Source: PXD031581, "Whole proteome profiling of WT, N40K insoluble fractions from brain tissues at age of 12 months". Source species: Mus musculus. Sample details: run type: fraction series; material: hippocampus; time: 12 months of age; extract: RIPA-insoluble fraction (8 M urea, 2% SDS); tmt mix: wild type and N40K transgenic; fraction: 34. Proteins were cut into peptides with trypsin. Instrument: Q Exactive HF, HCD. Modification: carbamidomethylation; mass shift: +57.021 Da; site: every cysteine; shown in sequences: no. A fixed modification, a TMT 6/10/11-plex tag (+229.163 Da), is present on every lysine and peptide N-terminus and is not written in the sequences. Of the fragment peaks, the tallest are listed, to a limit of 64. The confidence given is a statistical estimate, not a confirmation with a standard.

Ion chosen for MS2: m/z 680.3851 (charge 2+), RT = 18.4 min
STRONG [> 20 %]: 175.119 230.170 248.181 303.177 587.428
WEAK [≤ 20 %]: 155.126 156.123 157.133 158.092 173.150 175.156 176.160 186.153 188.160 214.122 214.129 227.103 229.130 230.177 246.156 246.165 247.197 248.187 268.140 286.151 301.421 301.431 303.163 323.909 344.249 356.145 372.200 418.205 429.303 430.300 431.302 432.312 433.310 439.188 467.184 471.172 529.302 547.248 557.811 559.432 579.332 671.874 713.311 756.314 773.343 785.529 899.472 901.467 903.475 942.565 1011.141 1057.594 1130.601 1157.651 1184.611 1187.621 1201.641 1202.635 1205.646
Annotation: 175.119 y1+ +R, 246.156 y2+ +A, 303.177 y3+ +G, 418.205 y4+ +D, 547.248 y5+ +E, 773.343 y7+ +PE, 587.428 b1+ +K, 942.565 b4+ +PEE, 1057.594 b5+ +D, 529.302 b5++, 557.811 b6++ +G, 158.092 y1-NH3+, 229.130 y2-NH3+, 286.151 y3-NH3+, 756.314 y7-NH3+, 559.432 a1+, 785.529 a3+, 671.874 precursor-NH3++, 227.103 internal PE, 356.145 internal PEE, 471.172 internal PEED, 230.170 intact tag
Top hit: KPEEDGAR (confidence 99%)
Formula: C52[13C]8H100N14[15N]2O19; Calculated monoisotopic mass: 1358.7560 Da; Precursor mass error: -0.2 ppm; Protein: SH3 and multiple ankyrin repeat domains protein 3 (Shank3, Q4ACU6); Residues the ladder does not order: P2-E3